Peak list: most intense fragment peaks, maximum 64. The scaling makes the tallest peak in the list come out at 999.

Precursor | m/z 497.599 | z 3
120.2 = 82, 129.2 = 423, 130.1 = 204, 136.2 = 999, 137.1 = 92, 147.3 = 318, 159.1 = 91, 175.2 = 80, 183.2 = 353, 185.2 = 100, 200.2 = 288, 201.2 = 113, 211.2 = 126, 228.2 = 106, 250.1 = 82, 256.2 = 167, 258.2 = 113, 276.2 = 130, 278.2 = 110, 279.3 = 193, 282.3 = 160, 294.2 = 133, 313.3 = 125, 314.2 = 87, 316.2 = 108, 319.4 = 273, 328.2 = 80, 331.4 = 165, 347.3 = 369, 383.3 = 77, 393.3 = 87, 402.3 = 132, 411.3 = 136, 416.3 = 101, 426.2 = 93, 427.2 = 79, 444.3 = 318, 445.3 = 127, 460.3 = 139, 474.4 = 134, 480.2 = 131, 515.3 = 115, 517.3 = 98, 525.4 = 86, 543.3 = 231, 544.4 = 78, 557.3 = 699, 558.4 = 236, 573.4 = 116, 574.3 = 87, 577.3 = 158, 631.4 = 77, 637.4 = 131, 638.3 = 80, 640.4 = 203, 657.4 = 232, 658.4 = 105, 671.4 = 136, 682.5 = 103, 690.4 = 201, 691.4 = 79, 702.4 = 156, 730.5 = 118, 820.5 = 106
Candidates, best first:
1. KSDLVNYNPIAEK, 0.99
Chemical formula: C66H107N17O22
Monoisotopic mass: 1489.7777 Da
Matched intensity: 49%
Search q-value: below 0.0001
Taxon: Escherichia coli
Interpreted peaks: 129.2 y1-H2O, 136.2 imm(Y), 147.3 y1, 258.2 y2-H2O, 276.2 y2, 279.3 y5²⁺, 347.3 y3, 416.3 a4, 426.2 b4-H2O, 444.3 b4, 445.3 b4 M+1, 460.3 y4, 515.3 a5 or y9-H2O²⁺, 525.4 b5-H2O, 543.3 b5, 544.4 b5 M+1, 557.3 y5, 558.4 y5 M+1, 657.4 b6, 658.4 b6 M+1, 671.4 y6, 820.5 b7

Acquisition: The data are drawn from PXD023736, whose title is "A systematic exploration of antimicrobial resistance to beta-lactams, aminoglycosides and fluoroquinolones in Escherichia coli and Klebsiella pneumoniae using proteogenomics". Sample source (organism): Escherichia coli. Overnight Mueller-Hinton II broth cultures pelleted; lysis in deoxycholate buffer with heat and sonication, reduction, alkylation, acetone precipitation, trypsin digestion; nano-LC C18 90-min gradient, Orbitrap Fusion Lumos DDA, HCD with ion trap MS/MS. Conditions of this sample: material: cell pellet; medium: Mueller-Hinton II broth; time: overnight culture. Digestion protease: trypsin. Mass spectrometer Orbitrap Fusion Lumos, fragmentation HCD. Fragments were measured at unit resolution, so match them within 0.5 m/z.